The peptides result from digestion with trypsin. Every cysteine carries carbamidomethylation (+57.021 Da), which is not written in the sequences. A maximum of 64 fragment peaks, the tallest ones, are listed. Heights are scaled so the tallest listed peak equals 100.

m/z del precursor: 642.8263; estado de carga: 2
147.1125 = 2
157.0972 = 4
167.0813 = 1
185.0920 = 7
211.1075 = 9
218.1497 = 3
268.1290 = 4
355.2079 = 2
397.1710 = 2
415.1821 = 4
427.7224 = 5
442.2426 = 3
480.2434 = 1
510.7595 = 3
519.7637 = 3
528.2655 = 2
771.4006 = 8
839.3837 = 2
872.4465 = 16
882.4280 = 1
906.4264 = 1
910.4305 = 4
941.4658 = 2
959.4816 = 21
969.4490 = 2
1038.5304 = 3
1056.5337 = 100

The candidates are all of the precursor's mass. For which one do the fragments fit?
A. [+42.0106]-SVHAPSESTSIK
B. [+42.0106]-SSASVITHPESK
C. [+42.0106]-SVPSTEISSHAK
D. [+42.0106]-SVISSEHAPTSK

Answer C: [+42.0106]-SVPSTEISSHAK. b and y ions with a match: 2 for A, 1 for B, 9 for C and 2 for D.

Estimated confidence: very strong, 99%
Peak annotations: y1 = 147.1125, int. PS-CO = 157.0972, int. PS-H2O = 167.0813, int. PS = 185.0920, b2-H2O = 211.1075, y2 = 218.1497, y3 = 355.2079, int. PSTE = 415.1821, y8-H2O²⁺ = 427.7224, y4 = 442.2426, y9²⁺ = 480.2434, y10-H2O²⁺ = 519.7637, int. PSTEI = 528.2655, y7 = 771.4006, y8 = 872.4465, y9-H2O = 941.4658, y9 = 959.4816, y10-H2O = 1038.5304, y10 = 1056.5337